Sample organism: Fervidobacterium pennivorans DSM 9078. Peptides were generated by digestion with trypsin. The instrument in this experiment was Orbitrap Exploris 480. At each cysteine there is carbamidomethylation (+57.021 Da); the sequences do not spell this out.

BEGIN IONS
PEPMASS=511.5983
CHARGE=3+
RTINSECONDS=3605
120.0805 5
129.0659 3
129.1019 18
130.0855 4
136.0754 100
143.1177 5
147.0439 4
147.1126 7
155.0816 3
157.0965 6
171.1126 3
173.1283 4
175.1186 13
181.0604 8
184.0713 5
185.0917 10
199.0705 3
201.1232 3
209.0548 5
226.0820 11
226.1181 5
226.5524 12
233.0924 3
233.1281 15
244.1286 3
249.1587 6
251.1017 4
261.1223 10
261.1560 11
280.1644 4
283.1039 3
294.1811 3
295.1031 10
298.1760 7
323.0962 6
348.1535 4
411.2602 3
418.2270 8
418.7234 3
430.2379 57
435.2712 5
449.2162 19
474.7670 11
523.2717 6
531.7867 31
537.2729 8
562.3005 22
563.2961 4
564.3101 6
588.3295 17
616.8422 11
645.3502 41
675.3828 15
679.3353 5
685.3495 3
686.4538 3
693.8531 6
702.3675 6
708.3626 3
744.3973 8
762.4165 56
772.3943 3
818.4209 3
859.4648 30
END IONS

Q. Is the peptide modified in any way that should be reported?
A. None to report.

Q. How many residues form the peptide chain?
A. The peptide has 13 residues.

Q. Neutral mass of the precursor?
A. The m/z less the proton mass (1.00728), all multiplied by 3, is 1531.773 Da.

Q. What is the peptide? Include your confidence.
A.
  ENGGLNIRDEFLR 99%

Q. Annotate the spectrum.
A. 175.12 y1, 435.27 y3, 564.31 y4, 679.34 y5, 418.23 y6 2+, 474.77 y7 2+, 531.79 y8 2+, 588.33 y9 2+, 616.84 y10 2+, 645.35 y11 2+, 702.37 y12 2+, 818.42 y6-NH3, 523.27 y8-NH3 2+, 693.85 y12-NH3 2+, 226.08 b2-H2O, 283.10 b3-H2O, 418.72 b8-H2O 2+, 120.08 immonium F
Likely interfering peptide: YPSLLGMNK (2+), giving 147.11 y1, 261.12 b2, 261.16 y2, 348.15 b3, 449.22 y4, 562.30 y5, 675.38 y6, 762.42 y7, 859.46 y8